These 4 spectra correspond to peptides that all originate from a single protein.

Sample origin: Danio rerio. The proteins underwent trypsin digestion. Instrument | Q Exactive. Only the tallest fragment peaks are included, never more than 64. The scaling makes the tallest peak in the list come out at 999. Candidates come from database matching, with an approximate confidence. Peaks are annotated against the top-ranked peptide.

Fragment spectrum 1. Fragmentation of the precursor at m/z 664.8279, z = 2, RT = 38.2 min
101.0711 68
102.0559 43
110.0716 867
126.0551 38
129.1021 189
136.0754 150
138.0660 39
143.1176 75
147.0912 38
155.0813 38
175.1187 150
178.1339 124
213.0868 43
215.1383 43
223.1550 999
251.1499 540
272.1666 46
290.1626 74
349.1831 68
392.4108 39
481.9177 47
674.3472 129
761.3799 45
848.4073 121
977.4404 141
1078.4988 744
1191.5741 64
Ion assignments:
175.12  y1
349.18  y3
674.35  y6
761.38  y7
848.41  y8
977.44  y9
1078.50  y10
1191.57  y11
251.15  b2
223.16  a2
215.14  internal-IT
102.06  Imm-E
110.07  Imm-H
Peptide matches:
1. HITESSPVESSR (almost certain)

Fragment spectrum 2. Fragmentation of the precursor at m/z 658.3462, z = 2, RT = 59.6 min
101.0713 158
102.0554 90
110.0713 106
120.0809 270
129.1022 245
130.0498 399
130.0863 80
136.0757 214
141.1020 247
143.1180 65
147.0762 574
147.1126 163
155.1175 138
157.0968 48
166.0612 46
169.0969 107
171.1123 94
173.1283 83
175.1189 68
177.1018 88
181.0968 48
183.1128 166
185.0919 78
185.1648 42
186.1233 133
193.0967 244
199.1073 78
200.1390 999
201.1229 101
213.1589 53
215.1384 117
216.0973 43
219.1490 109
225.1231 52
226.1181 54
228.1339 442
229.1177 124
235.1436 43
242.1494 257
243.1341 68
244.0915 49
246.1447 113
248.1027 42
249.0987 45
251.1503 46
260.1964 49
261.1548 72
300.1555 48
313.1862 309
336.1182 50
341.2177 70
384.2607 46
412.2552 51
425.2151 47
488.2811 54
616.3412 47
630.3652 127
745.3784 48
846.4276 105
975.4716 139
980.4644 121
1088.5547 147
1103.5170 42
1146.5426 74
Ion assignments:
147.11  y1
261.15  y2
488.28  y4
616.34  y5
745.38  y6
846.43  y7
975.47  y8
1088.55  y9
228.13  b2
341.22  b3
129.10  y1-H2O
130.09  y1-NH3
200.14  a2
101.07  Imm-Q
102.06  Imm-E
Peptide matches:
1. NIIETEQNLNK (almost certain)

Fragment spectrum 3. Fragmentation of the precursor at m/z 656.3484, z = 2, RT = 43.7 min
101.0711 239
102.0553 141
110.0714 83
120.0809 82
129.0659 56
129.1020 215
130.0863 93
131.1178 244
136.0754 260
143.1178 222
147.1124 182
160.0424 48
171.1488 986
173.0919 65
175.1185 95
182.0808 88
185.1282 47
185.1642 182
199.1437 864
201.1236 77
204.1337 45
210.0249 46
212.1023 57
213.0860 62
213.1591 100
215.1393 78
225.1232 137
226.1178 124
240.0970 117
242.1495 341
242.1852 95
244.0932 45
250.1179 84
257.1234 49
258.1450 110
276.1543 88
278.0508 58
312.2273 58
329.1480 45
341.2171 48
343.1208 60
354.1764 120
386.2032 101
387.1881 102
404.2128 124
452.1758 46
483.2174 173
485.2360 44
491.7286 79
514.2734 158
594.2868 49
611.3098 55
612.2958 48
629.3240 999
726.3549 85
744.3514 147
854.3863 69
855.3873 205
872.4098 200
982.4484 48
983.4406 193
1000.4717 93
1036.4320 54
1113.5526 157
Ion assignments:
147.11  y1
276.15  y2
404.21  y3
629.32  y5
744.35  y6
872.41  y7
1000.47  y8
1113.55  y9
199.14  b2
312.23  b3
129.10  y1-H2O
130.09  y1-NH3
258.15  y2-H2O
386.20  y3-H2O
387.19  y3-NH3
611.31  y5-H2O
612.30  y5-NH3
855.39  y7-NH3
982.45  y8-H2O
983.44  y8-NH3
491.73  y8-H2O^2
171.15  a2
185.16  internal-VL-CO
213.09  internal-DP
213.16  internal-VL
226.12  internal-PQ
242.15  internal-LQ
244.09  internal-QD
257.12  internal-QQ
341.22  internal-VLQ
354.18  internal-PQQ
483.22  internal-PQQE
485.24  internal-LQQD
101.07  Imm-Q
102.06  Imm-E
Peptide matches:
1. VVLQQDPQQEK (almost certain)

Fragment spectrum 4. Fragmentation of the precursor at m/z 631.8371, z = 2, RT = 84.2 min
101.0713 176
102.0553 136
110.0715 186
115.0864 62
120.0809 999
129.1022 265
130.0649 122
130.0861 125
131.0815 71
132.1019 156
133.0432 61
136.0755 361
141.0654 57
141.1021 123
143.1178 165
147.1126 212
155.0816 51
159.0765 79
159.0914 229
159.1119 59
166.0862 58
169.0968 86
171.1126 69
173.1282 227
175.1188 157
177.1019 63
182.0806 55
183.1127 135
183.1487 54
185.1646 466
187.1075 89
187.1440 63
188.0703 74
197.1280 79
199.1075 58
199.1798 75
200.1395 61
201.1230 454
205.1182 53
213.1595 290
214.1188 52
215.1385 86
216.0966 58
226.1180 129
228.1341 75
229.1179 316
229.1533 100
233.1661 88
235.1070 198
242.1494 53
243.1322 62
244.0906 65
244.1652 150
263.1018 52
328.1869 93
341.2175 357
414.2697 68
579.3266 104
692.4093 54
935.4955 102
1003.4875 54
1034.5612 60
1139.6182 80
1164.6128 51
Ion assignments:
175.12  y1
579.33  y4
692.41  y5
935.50  y7
1034.56  y8
229.12  b2
328.19  b3
102.06  a1
201.12  a2
101.07  Imm-Q
136.08  Imm-Y
Peptide matches:
1. EVVNEILQYR (highly likely)

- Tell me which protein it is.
  Periplakin isoform X1 (ppl, A0AC58IPA3).